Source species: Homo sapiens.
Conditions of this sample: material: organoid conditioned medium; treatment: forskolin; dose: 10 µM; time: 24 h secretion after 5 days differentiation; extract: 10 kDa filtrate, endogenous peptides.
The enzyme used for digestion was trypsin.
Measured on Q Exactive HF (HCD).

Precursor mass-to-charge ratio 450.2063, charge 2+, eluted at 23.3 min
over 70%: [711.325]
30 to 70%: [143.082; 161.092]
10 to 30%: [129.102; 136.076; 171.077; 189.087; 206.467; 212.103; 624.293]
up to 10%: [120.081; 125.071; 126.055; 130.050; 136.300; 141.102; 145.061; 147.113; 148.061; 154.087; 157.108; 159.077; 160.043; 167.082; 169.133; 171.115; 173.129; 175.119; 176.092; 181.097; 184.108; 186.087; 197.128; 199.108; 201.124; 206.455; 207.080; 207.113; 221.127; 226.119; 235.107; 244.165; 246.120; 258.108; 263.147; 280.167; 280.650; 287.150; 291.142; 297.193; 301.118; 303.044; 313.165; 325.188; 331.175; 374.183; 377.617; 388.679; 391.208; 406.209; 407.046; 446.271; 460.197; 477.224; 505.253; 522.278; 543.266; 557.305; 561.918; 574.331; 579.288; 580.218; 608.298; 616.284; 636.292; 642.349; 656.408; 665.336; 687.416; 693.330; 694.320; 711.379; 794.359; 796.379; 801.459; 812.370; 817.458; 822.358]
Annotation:
207.08,y2
477.22,y5
624.29,y6
711.33,y7
812.37,y8
189.09,b2
579.29,b5
693.33,b7
460.20,y5-NH3
794.36,y8-H2O
171.08,b2-H2O
258.11,b3-H2O
161.09,a2
665.34,a7
207.11,int SF-CO
235.11,int SF
391.21,int SFR
120.08,Imm-F
Peptide call: STSFRGGMG (prob. 99%)
Share of listed intensity explained: 46%
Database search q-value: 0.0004
Organism: Homo sapiens
Measured neutral mass: 898.398 Da
Order not fixed by the main ion series: M8-G9